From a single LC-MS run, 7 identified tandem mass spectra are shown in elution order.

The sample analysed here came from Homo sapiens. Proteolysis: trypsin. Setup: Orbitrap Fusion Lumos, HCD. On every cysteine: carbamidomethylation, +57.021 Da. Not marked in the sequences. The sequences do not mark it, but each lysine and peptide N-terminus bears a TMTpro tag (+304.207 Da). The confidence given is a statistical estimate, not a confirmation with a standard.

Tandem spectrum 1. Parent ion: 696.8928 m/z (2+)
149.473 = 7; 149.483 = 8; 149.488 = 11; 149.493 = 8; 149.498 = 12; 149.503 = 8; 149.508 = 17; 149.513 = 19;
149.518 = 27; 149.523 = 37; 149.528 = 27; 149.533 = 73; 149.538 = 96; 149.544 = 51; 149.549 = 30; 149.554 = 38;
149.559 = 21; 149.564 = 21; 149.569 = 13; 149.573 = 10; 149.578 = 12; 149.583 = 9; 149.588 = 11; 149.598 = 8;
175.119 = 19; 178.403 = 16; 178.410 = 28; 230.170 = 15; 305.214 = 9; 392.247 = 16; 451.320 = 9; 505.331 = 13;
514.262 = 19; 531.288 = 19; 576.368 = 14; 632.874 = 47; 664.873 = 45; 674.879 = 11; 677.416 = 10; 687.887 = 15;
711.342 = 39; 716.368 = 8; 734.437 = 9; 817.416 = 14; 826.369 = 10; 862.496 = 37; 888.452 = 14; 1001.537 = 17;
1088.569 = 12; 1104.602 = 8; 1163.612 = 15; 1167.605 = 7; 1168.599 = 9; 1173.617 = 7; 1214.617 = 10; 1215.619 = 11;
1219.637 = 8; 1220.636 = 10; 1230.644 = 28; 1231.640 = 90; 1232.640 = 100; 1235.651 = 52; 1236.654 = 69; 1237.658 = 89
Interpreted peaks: y1 +R at 175.119 | y5 at 531.288 | y7 +GQ at 716.368 | y8 +T at 817.416 | y9 +A at 888.452 | y10 +L at 1001.537 | b1 +S at 392.247 | b2 +L at 505.331 | b3 +A at 576.368 | b4 +T at 677.416 | b5 +G at 734.437 | b6 +Q at 862.496 | y5-NH3 at 514.262 | precursor-H2O++ at 687.887 | whole tag at 305.214
Proposed sequence: SLATGQPATSR
Conf.: good, 90%
Other candidates: -
Mods: only the fixed ones
Molecular formula: C52[13C]7H102N16[15N]2O20
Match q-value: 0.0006
From protein: Proline-rich protein 12 (PRR12, Q9ULL5)
Location: 1770-1780
Organism: Homo sapiens
Neutral mass: 1391.771 Da

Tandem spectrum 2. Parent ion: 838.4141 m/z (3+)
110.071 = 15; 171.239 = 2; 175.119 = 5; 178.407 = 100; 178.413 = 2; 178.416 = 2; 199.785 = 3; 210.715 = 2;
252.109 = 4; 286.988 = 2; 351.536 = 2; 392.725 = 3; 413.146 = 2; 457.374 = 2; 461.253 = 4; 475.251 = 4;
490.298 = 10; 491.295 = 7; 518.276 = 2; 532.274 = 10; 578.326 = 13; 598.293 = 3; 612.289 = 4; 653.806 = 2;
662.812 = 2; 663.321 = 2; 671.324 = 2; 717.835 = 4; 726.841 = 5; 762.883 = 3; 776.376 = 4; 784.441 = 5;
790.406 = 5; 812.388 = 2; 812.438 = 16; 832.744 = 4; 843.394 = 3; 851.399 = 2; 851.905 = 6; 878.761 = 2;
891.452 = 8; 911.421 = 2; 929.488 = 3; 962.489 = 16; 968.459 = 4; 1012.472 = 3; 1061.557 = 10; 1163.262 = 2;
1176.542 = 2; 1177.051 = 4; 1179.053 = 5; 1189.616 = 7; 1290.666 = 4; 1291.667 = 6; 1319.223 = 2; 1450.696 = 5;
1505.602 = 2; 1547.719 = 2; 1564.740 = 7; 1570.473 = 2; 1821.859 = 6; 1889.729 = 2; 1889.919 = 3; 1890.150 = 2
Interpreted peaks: y1 +R at 175.119 | y4 +TTL at 490.298 | y7 +AND at 790.406 | y8 +T at 891.452 | y9 +A at 962.489 | y10 +V at 1061.557 | y11 +Q at 1189.616 | y12 +T at 1290.666 | y13 +C at 1450.696 | y14 +N at 1564.740 | y15++ +H at 851.399 | y17++ +PH at 968.459 | b1 +W at 491.295 | b2 +S at 578.326 | b4 +PH at 812.438 | b5++ +H at 475.251 | b6++ +N at 532.274 | b7++ +C at 612.289 | b8++ +T at 662.812 | b9++ +Q at 726.841 | b10++ +V at 776.376 | b15++ at 1012.472 | y14-NH3 at 1547.719 | y16-NH3++ at 911.421 | b8-H2O++ at 653.806 | b9-H2O++ at 717.835 | a4 at 784.441 | precursor-NH3+++ at 832.744 | int HN at 252.109 | imm H at 110.071 | y12 13C at 1291.667
Proposed sequence: WSPHHNCTQVATANDTTLR
Conf.: firm, 99%
Other candidates: -
Mods: only the fixed ones
Molecular formula: C100[13C]7H166N32[15N]2O34S
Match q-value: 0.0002
From protein: EARP and GARP complex-interacting protein 1 (EIPR1, Q53HC9)
Location: 192-210
Organism: Homo sapiens
Neutral mass: 2512.220 Da

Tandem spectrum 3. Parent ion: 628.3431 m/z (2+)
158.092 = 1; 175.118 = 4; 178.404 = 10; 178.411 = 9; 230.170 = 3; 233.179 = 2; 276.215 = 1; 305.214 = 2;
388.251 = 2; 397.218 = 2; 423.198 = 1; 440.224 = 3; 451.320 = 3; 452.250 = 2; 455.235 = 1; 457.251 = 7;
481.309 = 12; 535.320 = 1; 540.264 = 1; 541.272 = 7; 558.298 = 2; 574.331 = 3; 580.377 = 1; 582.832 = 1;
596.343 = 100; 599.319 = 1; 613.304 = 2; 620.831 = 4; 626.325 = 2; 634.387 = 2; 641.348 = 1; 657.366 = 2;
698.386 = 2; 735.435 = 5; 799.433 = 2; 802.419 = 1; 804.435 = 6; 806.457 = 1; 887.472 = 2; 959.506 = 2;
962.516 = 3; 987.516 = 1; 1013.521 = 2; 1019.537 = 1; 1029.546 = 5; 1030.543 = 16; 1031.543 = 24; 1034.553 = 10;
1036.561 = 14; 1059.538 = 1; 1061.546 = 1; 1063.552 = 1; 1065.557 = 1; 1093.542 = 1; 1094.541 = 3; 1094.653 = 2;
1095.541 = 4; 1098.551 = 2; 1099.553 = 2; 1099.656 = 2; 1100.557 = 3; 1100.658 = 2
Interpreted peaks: y1 +R at 175.118 | y5 at 457.251 | y6 +T at 558.298 | y7 +V at 657.366 | y8 +F at 804.435 | b1 +M[Oxidation] at 452.250 | b2 +F at 599.319 | b3 +V at 698.386 | b4 +T at 799.433 | y1-NH3 at 158.092 | y5-NH3 at 440.224 | y6-NH3 at 541.272 | b2-CH4SO at 535.320 | b3-CH4SO at 634.387 | b4-CH4SO at 735.435 | b8-H2O at 1063.552 | precursor-CH4SO++ at 596.343 | whole tag at 305.214
Proposed sequence: M[Oxidation]FVTPGAGR
Conf.: good, 90%
Other candidates: -
Mods: oxidation on M1
Molecular formula: C49[13C]7H91N13[15N]2O15S
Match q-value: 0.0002
From protein: Dihydropyrimidinase-related protein 4 (DPYSL4, O14531)
Location: 459-467
Organism: Homo sapiens
Neutral mass: 1254.672 Da

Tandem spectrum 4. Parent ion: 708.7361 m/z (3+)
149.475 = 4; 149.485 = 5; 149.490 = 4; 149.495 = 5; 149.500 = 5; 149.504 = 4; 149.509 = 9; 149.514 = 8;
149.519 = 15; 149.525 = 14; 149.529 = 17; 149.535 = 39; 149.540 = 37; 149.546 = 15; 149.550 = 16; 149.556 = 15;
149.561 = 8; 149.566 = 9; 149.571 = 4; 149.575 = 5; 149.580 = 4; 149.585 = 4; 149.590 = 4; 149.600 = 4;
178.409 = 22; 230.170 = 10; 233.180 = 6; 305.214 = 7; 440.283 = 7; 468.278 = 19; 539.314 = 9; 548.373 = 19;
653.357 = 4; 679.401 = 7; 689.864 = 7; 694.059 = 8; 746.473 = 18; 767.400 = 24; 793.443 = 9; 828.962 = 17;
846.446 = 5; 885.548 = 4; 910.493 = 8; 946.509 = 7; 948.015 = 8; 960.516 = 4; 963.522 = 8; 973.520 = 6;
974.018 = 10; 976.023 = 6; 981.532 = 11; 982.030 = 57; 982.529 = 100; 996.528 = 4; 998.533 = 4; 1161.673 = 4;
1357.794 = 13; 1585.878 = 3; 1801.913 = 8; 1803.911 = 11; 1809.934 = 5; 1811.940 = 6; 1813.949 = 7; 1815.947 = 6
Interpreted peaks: y2 +PK at 548.373 | y4 +PT at 746.473 | y7 +CVR at 1161.673 | y9 +PV at 1357.794 | y9++ at 679.401 | y12 +GGN at 1585.878 | y12++ at 793.443 | y13++ +A at 828.962 | b1 +Y at 468.278 | b2 +A at 539.314 | b4 +GG at 653.357 | b5 +N at 767.400 | b7 +PV at 963.522 | b10++ +CVR at 689.864 | y5-NH3 at 885.548 | b6-H2O at 846.446 | a1 at 440.283 | whole tag at 305.214
Proposed sequence: YAGGNPVCVRPTPK
Conf.: firm, 99%
Other candidates: -
Mods: only the fixed ones
Molecular formula: C82[13C]14H156N22[15N]4O25S
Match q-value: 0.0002
From protein: PCNA-associated factor (PCLAF, Q15004)
Location: 47-60
Organism: Homo sapiens
Neutral mass: 2123.186 Da

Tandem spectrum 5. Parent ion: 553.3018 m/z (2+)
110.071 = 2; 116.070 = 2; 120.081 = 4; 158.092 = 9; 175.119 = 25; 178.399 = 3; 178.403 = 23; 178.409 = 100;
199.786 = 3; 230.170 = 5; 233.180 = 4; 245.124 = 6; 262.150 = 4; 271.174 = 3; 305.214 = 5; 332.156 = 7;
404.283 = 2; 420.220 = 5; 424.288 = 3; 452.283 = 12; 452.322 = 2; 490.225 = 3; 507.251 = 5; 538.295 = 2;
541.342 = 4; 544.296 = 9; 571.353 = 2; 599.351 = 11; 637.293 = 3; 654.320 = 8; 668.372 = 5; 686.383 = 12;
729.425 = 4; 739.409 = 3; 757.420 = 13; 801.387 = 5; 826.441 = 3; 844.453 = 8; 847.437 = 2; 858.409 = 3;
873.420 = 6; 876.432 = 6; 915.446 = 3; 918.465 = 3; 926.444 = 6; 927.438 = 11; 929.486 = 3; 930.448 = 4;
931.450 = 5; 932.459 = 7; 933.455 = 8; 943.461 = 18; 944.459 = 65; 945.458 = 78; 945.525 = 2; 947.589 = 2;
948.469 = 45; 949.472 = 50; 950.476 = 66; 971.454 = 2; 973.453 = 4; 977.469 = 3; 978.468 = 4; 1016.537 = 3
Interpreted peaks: y1 +R at 175.119 | y2 +S at 262.150 | y4 +AS at 420.220 | y5 +S at 507.251 | y6 +F at 654.320 | b1 +F at 452.283 | b2 +F at 599.351 | b3 +S at 686.383 | b4 +A at 757.420 | b5 +S at 844.453 | y1-NH3 at 158.092 | y2-NH3 at 245.124 | y3-NH3 at 332.156 | y5-NH3 at 490.225 | y6-NH3 at 637.293 | b3-H2O at 668.372 | b4-H2O at 739.409 | b5-H2O at 826.441 | a1 at 424.288 | a2 at 571.353 | a4 at 729.425 | precursor-H2O++ at 544.296 | imm F at 120.081 | whole tag at 305.214
Proposed sequence: FFSASSR
Conf.: firm, 99%
Other candidates: -
Mods: only the fixed ones
Molecular formula: C44[13C]7H77N11[15N]2O14
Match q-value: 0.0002
From protein: Rab5 GDP/GTP exchange factor (RABGEF1, Q9UJ41)
Location: 104-110
Organism: Homo sapiens
Neutral mass: 1104.589 Da

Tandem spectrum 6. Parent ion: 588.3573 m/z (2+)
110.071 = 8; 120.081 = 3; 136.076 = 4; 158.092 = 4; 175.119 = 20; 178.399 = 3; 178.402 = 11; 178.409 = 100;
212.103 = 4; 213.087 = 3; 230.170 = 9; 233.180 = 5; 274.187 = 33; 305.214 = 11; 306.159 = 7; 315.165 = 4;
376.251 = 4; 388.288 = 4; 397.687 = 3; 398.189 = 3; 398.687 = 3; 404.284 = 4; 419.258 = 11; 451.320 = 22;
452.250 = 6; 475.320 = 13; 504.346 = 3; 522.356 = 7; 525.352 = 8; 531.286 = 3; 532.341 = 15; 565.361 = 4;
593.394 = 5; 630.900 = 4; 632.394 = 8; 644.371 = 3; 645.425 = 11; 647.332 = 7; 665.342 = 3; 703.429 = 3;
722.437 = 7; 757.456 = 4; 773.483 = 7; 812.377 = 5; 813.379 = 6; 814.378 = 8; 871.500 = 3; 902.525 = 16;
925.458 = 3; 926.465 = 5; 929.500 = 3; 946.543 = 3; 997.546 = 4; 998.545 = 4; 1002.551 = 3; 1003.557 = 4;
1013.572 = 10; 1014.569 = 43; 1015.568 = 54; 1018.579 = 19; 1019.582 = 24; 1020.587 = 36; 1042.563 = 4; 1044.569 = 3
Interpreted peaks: y1 +R at 175.119 | y2 +V at 274.187 | y4 +QE at 531.286 | y5 +L at 644.371 | y6 +I at 757.456 | b1 +N at 419.258 | b2 +I at 532.341 | b3 +L at 645.425 | b4 +Q at 773.483 | b5 +E at 902.525 | y1-NH3 at 158.092 | a2 at 504.346 | whole tag at 305.214
Proposed sequence: NILQEVR
Conf.: firm, 99%
Other candidates: -
Mods: only the fixed ones
Molecular formula: C45[13C]7H91N13[15N]2O15
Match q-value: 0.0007
From protein: Kinesin-like protein KIF19 (KIF19, Q2TAC6)
Location: 236-242
Organism: Homo sapiens
Neutral mass: 1174.700 Da
Likely also present: DGSTM[Oxidation]LIEAAK, charge 3, m/z 587.33; its peaks: y1 at 451.320 | y2 at 522.356 | y3 at 593.394 | b4 at 665.342 | y4 at 722.437 | b5 at 812.377 | b6 at 925.458

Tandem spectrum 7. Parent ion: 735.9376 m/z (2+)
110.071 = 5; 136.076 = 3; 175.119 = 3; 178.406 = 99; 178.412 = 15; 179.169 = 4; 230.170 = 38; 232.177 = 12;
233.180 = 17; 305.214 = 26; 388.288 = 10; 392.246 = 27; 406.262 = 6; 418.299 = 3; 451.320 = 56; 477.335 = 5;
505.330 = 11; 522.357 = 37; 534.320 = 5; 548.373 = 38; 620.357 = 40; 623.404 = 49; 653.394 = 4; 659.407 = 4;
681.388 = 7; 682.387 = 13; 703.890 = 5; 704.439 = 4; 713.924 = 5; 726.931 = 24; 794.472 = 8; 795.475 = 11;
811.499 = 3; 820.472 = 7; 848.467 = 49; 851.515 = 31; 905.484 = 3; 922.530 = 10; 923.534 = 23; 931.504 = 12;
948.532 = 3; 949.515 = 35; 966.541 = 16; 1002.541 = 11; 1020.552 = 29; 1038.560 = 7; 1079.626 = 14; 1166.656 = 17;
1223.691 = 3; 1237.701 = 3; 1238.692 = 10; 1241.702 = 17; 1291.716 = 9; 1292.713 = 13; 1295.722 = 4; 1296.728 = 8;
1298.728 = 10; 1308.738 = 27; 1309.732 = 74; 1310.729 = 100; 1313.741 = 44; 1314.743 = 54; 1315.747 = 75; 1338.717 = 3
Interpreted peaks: y1 +K at 451.320 | y2 +A at 522.357 | y3 +T at 623.404 | y5 +ID at 851.515 | y6 +D at 966.541 | y7 +L at 1079.626 | b1 +S at 392.246 | b2 +L at 505.330 | b3 +D at 620.357 | b5 +ID at 848.467 | b6 +T at 949.515 | b7 +A at 1020.552 | y6-H2O at 948.532 | b6-H2O at 931.504 | b7-H2O at 1002.541 | a2 at 477.335 | a5 at 820.472 | precursor-H2O++ at 726.931 | whole tag at 305.214
Proposed sequence: SLDIDTAK
Conf.: firm, 99%
Other candidates: -
Mods: only the fixed ones
Molecular formula: C52[13C]14H113N11[15N]4O21
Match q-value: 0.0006
From protein: DCN1-like protein 5 (DCUN1D5, Q9BTE7)
Location: 156-163
Organism: Homo sapiens
Neutral mass: 1469.861 Da